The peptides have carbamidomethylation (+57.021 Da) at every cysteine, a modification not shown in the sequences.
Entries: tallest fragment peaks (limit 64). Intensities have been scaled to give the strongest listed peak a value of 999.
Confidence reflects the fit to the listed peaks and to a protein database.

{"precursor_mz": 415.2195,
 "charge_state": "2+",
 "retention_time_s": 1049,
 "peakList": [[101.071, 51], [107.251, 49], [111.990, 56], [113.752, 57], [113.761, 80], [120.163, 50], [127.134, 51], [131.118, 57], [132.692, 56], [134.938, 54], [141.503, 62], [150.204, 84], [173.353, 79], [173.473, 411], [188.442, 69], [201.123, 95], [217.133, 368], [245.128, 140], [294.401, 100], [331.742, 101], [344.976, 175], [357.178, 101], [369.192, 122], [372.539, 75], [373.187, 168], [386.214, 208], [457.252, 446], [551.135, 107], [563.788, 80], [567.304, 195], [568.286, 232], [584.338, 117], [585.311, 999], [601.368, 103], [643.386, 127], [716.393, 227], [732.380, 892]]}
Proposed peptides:
1) PFQAPNR (95%)
PTMs: none; Chemical formula: C37H56N12O10; Matched intensity: 56%; Bond coverage: 4 of 6; Protein match: Reticulon-like protein (rtn1, B6JZ25); Location: 10-16; Organism: Schizosaccharomyces japonicus
Assigned peaks:
imm(Q)	101.071
a2	217.133
b2	245.128
y3-NH3	369.192
b3	373.187
y3	386.214
y4	457.252
y5-NH3	568.286
y5	585.311
y6	732.380

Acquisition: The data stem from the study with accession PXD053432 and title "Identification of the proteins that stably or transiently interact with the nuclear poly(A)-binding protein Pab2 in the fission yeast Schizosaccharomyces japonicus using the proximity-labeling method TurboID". The sample under study is from Schizosaccharomyces japonicus. Experimental condition: material: vegetative cells; genotype: parental strain (untagged); treatment: no bait (parental control); extract: streptavidin enrichment of biotinylated proteins. Enzyme: trypsin. Tandem mass spectra were obtained on Orbitrap Fusion by means of HCD fragmentation.